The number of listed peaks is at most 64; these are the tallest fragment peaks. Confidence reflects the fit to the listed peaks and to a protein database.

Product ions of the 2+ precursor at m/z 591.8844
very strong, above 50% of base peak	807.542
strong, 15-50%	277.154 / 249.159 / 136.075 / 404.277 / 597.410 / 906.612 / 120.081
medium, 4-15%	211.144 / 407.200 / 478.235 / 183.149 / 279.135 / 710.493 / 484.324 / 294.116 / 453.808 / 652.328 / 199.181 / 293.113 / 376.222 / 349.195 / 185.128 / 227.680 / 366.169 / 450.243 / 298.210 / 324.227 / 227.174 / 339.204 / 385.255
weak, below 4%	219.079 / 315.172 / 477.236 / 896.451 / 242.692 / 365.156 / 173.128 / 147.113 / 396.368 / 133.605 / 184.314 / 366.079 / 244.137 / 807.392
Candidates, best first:
  YIVPILVLPR (0.99)
Modifications: none | Molecular formula: C59H99N13O12 | Calculated mass: 1181.7536 Da | Protein's organism: Homo sapiens | Specificity: one end was not made by the enzyme
Peak identities:
* 807.542 = y_7
* 277.154 = b_2
* 249.159 = a_2
* 136.075 = Imm-Y
* 404.277 = y_7++
* 597.410 = y_5
* 906.612 = y_8
* 211.144 = internal PI
* 183.149 = internal PI-CO
* 710.493 = y_6
* 484.324 = y_4
* 453.808 = y_8++
* 199.181 = internal IL-CO
* 376.222 = b_3
* 324.227 = internal PIL
* 227.174 = internal IL
* 385.255 = y_3

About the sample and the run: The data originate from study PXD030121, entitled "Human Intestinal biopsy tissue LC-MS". The sample was taken from Homo sapiens. The sample: material: colon biopsy tissue; clinical group: severe ulcerative colitis; treatment: none (no infliximab history). Digestion: trypsin. Note that the data were acquired on Orbitrap Exploris 480 with HCD fragmentation.